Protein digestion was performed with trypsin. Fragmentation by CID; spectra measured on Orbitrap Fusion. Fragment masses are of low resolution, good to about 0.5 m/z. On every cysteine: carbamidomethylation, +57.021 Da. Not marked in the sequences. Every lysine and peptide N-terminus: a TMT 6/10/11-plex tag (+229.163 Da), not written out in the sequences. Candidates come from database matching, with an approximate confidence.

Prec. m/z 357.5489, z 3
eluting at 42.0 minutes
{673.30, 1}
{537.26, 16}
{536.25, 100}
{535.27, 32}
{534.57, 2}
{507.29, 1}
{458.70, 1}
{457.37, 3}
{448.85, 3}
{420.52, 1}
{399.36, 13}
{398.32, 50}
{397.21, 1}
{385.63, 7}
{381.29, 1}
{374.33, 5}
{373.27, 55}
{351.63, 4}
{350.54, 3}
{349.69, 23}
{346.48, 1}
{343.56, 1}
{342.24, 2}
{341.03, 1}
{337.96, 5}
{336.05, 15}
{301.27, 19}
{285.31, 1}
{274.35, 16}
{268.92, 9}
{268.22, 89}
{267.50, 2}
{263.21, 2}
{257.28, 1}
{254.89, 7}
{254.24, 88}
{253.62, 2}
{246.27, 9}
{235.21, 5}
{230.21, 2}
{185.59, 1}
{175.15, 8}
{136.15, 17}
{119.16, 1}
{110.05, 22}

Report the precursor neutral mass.
Multiplying (m/z − 1.00728) by 3 gives a neutral mass of 1069.625 Da.

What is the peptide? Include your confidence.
{"APHYVVR": 0.99}

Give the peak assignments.
imm. H (110.05) | imm. Y (136.15) | y1 (175.15) | b3^2 (268.22) | y4^2 (268.92) | y2 (274.35) | b1 (301.27) | b4^2 (349.69) | prec-18^3 (351.63) | y3 (373.27) | y3 13C (374.33) | y6^2 (385.63) | b2 (398.32) | b6^2 (448.85) | b3 (535.27) | y4 (536.25) | y4 13C (537.26)

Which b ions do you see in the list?
b1, b2, b3, b4 and b6.

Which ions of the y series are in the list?
y1, y2, y3, y4 and y6.

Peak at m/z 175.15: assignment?
m/z 175.15 = y1; the last residue (R), charge 1+.

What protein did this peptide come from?
Vps52 (PAPYR_7985, A0ABQ8UE80), residues 644 to 650.